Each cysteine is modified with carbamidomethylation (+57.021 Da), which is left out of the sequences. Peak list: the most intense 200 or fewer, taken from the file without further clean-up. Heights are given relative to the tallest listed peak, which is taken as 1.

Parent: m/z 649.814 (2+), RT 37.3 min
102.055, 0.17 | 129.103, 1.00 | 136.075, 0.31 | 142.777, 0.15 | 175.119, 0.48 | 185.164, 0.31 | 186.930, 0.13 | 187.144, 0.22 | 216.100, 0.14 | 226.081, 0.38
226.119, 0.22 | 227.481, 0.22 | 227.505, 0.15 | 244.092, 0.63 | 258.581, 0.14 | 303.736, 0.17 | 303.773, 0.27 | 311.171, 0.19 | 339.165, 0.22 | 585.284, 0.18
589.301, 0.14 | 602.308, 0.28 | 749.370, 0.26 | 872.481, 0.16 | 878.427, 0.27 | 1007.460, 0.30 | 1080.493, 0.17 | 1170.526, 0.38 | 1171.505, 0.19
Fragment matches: 175.12 = y1 +R | 602.31 = y5 | 749.37 = y6 +F | 878.43 = y7 +E | 1007.46 = y8 +E | 1170.53 = y9 +Y | 585.28 = y5-NH3 | 102.06 = Imm-E | 136.08 = Imm-Y
Likeliest peptide: KYEEFPQAMR
Confidence: secure, 99%
Next best: none in contention
Mods: none; Matched intensity: 34%; Bond coverage: 6 of 9; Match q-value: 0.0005; From protein: GH15296p (Scp1, Q8MSI2); Protein positions: 94-103; Neutral mass: 1297.613 Da; Residues the ladder does not order: P6-M9

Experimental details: Taxonomy: Drosophila melanogaster. Pull-down of protein complexes from Drosophila adult head lysates with GFP-Trap agarose or GST antibody plus Protein A/G agarose; trypsin digestion; LC-MS/MS on Q Exactive; searched against UniProt Drosophila proteins. Recorded for this sample: extract: affinity pull-down. The sample was digested using trypsin. Instrument: Q Exactive, HCD.